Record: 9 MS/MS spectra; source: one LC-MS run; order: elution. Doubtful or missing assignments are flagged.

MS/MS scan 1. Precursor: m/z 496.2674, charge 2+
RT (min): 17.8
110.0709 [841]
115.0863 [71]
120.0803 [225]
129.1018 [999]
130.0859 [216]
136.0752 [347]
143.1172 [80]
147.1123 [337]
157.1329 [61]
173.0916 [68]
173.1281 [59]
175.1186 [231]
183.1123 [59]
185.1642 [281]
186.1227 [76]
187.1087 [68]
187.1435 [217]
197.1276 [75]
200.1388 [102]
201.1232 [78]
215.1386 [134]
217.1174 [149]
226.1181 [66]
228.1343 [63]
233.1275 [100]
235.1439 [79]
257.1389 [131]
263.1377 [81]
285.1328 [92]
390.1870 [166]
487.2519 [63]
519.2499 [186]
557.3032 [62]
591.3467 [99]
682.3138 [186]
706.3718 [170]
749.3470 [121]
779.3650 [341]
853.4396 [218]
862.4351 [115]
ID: KLDEINMK picked at isotope +1 (medium)
Measured neutral mass: 990.520 Da (M+1 peak)
Ion assignments: 147.1123: y1, 749.3470: y6, 862.4351: y7, 129.1018: y1-H2O, 130.0859: y1-NH3, 487.2519: parent-NH3(2+)

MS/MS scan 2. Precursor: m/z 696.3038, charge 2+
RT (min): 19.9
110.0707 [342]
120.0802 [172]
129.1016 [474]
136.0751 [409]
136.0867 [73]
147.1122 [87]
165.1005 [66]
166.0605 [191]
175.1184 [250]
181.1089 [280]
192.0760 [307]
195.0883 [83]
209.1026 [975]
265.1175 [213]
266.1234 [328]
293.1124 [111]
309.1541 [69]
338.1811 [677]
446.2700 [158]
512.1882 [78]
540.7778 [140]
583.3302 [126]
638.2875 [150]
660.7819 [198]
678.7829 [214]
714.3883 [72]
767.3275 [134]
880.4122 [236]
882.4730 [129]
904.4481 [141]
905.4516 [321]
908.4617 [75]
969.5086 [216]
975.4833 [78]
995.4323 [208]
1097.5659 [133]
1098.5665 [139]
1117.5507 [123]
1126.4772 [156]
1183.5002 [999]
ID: AHGMDIEGQDYR (high)
Bonds covered: 9 of 11 | Measured neutral mass: 1390.593 Da
Ion assignments: 175.1184: y1, 338.1811: y2, 638.2875: y5, 767.3275: y6, 880.4122: y7, 995.4323: y8, 1126.4772: y9, 1183.5002: y10, 660.7819: y11(2+), 209.1026: b2, 266.1234: b3, 512.1882: b5, 181.1089: a2, 195.0883: HG internal, 110.0707: imm(H), 136.0751: imm(Y)

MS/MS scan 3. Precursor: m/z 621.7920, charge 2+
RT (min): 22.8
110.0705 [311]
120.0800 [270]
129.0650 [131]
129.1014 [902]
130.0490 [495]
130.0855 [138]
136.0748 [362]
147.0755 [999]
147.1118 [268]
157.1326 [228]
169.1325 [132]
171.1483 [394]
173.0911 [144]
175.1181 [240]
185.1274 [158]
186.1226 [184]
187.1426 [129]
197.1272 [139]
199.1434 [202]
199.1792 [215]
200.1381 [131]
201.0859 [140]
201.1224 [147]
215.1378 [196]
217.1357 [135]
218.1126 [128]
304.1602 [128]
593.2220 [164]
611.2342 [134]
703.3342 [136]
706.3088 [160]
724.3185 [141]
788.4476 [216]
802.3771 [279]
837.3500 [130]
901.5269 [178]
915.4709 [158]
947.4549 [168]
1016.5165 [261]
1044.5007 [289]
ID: EAEGSHIMLGAQ (medium)
Measured neutral mass: 1241.569 Da
Ion assignments: 147.0755: y1, 218.1126: y2, 201.0859: b2, 611.2342: b6, 724.3185: b7, 129.0650: y1-H2O, 130.0490: y1-NH3, 593.2220: b6-H2O, 706.3088: b7-H2O, 837.3500: b8-H2O, 173.0911: a2, 110.0705: imm(H)

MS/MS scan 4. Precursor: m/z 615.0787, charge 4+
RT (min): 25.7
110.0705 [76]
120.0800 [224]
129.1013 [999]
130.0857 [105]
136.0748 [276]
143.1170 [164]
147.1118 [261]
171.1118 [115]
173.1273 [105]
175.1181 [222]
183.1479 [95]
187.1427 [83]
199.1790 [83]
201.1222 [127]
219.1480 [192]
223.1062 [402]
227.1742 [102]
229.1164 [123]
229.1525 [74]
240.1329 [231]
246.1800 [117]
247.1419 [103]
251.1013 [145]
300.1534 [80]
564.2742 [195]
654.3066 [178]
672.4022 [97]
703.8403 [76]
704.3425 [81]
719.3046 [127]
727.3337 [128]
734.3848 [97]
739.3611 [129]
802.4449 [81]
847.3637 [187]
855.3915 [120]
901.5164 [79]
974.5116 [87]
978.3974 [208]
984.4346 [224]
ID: EKPLKGEVVAVGN[Deamidated]GTKDEEMVVK (medium)
Measured neutral mass: 2456.286 Da
Ion assignments: 147.1118: y1, 246.1800: y2, 173.1273: y3(2+), 654.3066: y12(2+), 703.8403: y13(2+), 739.3611: y14(2+), 129.1013: y1-H2O, 130.0857: y1-NH3, 229.1525: y2-NH3, 240.1329: b2-H2O, 704.3425: y13(2+)+i

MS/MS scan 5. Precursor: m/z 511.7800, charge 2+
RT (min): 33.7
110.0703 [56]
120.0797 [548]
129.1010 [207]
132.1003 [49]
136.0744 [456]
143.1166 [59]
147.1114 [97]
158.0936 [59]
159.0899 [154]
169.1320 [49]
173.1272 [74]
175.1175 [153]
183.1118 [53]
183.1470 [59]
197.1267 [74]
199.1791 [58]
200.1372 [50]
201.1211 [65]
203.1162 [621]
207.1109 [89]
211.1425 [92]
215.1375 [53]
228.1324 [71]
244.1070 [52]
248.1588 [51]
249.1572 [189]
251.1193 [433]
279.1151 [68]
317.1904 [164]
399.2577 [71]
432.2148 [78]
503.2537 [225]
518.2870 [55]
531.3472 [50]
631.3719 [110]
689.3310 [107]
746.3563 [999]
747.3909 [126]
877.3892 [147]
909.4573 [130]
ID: LYDLELTR (low); IDYLTELR (low)
Another sequence also explains some of the peaks.
Measured neutral mass: 1021.545 Da
Ion assignments (best match): 175.1175: y1, 518.2870: y4, 631.3719: y5, 909.4573: y7, 747.3909: b6, 158.0936: y1-NH3, 249.1572: a2, 503.2537: parent-NH3(2+), 136.0744: imm(Y)

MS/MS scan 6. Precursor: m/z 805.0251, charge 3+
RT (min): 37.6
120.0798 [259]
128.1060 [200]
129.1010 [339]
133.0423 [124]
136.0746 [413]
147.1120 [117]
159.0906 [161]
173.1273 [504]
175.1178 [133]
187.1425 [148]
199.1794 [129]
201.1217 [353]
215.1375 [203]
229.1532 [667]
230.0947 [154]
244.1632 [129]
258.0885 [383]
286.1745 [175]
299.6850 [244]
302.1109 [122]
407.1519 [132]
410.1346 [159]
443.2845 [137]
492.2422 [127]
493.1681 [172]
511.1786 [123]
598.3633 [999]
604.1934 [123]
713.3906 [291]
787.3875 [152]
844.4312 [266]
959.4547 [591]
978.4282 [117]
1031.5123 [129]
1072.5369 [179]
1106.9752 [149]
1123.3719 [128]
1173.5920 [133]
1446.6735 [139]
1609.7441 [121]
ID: VTPC[Carbamidomethyl]WC[Carbamidomethyl]YGSETIDMDPTRPK (high)
Bonds covered: 12 of 19 | Measured neutral mass: 2412.053 Da
Ion assignments: 147.1120: y1, 244.1632: y2, 598.3633: y5, 299.6850: y5(2+), 713.3906: y6, 844.4312: y7, 959.4547: y8, 1072.5369: y9, 1173.5920: y10, 1446.6735: y13, 1609.7441: y14, 978.4282: y16(2+), 1106.9752: y18(2+), 201.1217: b2, 129.1010: y1-H2O, 173.1273: a2, 187.1425: TI-CO internal, 215.1375: TI internal, 230.0947: PC[Carbamidomethyl]-CO internal, 258.0885: PC[Carbamidomethyl] internal, 604.1934: PC[Carbamidomethyl]WC[Carbamidomethyl] internal, 133.0423: imm(C(cam)), 136.0746: imm(Y), 159.0906: imm(W)

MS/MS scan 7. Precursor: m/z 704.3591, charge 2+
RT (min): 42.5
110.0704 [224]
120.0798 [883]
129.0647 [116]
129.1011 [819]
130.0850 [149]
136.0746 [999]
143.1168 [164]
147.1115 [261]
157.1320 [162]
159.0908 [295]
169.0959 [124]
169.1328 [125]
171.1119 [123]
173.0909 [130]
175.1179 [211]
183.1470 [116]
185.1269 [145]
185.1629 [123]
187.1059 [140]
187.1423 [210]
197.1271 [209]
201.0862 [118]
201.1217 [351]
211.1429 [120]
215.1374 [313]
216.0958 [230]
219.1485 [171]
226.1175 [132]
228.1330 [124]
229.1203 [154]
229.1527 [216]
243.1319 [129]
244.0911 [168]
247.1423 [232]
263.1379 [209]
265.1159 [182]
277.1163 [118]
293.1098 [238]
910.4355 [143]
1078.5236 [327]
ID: ITNPAEFWSVSR picked at isotope +1 (low)
Measured neutral mass: 1406.704 Da (M+1 peak)
Ion assignments: 175.1179: y1, 910.4355: y7, 1078.5236: y9, 215.1374: b2, 197.1271: b2-H2O, 187.1423: a2, 120.0798: imm(F), 159.0908: imm(W)

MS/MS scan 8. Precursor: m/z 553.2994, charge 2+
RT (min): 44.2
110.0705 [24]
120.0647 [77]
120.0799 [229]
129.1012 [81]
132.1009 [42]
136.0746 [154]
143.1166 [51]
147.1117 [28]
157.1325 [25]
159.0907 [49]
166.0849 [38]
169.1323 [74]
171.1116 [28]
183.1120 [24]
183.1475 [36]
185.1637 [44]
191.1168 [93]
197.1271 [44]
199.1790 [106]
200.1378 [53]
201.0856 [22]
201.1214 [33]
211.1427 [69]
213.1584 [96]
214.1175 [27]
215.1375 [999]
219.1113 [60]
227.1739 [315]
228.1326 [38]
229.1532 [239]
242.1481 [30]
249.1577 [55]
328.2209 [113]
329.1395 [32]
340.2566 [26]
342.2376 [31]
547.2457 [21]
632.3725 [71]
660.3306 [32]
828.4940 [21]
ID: AFAEQLVNLT (low)
Measured neutral mass: 1104.584 Da
Ion assignments: 120.0647: y1, 219.1113: b2, 547.2457: b5, 660.3306: b6, 215.1375: y2-H2O, 191.1168: a2, 185.1637: LV-CO internal, 200.1378: NL-CO internal, 201.0856: AE internal, 213.1584: LV internal, 214.1175: VN internal, 228.1326: NL internal, 242.1481: QL internal, 120.0799: imm(F)

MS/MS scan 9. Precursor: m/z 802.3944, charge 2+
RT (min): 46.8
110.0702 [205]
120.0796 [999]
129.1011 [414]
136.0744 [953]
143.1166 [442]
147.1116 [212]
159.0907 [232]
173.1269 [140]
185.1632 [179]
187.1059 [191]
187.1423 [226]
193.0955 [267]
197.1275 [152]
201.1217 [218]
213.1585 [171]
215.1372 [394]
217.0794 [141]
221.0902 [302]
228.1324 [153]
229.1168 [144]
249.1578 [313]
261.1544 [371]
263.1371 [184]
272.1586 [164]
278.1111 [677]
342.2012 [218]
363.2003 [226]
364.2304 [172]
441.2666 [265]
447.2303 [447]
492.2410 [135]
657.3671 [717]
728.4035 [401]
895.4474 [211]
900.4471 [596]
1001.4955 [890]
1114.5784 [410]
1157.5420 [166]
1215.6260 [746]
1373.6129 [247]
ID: IIHLTDDSFDTDVL (medium)
Measured neutral mass: 1602.774 Da
Ion assignments: 364.2304: b3, 895.4474: b8, 1157.5420: b10, 1373.6129: b12, 213.1585: y2-H2O, 110.0702: imm(H), 120.0796: imm(F)

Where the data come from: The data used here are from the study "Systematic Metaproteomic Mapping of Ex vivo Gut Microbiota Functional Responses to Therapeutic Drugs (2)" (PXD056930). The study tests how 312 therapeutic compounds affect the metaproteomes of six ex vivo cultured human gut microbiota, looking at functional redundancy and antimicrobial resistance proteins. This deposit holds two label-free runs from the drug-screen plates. Sample details: organism: human gut metagenome; material: feces (ex vivo cultured gut microbiota). The protease used was trypsin. Instrument used: Orbitrap Exploris 480. Fragmentation used: HCD.